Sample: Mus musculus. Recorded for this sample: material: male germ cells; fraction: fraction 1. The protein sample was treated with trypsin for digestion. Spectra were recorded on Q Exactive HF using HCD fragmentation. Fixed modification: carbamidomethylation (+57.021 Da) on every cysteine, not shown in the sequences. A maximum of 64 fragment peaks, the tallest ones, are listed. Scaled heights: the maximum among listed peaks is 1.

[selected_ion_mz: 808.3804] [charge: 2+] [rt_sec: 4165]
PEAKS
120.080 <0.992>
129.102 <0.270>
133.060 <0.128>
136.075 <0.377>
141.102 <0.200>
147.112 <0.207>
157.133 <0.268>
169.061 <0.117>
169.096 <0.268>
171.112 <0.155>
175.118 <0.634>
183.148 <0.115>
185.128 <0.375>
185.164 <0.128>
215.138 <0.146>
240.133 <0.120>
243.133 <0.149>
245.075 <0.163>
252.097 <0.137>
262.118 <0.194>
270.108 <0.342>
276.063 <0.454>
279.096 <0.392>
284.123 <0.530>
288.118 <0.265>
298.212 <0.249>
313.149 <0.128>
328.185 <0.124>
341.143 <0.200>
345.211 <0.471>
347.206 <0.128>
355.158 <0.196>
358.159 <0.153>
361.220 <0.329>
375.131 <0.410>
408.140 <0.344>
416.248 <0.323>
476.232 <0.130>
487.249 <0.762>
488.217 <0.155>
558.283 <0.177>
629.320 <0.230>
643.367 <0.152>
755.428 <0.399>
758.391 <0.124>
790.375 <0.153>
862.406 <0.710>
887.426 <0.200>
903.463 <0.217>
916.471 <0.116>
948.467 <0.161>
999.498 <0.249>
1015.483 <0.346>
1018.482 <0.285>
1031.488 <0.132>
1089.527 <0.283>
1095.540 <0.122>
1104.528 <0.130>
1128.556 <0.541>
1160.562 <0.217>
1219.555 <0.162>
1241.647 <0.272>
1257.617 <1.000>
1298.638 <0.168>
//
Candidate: EGTAPAADLNSLWDR
ID confidence: highly likely, 90%
Precursor error: -10.9 ppm
Intensity explained: 23%
Cleavages seen: 8 of 14
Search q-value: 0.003
Protein: Probable tRNA (uracil-O(2)-)-methyltransferase (Trmt44, Q9D2Q2)
Precursor neutral mass: 1614.746 Da
Stretches of unproven order: E1-T3, N10-D14
Fragment ions: b2-H2O (169.061) | y1 (175.118) | int. APA (240.133) | b3-H2O (270.108) | b3 (288.118) | b4-H2O (341.143) | int. PAAD (355.158) | y6 (790.375) | y7 (903.463) | y8 (1018.482) | y9 (1089.527) | y10 (1160.562) | y11 (1257.617)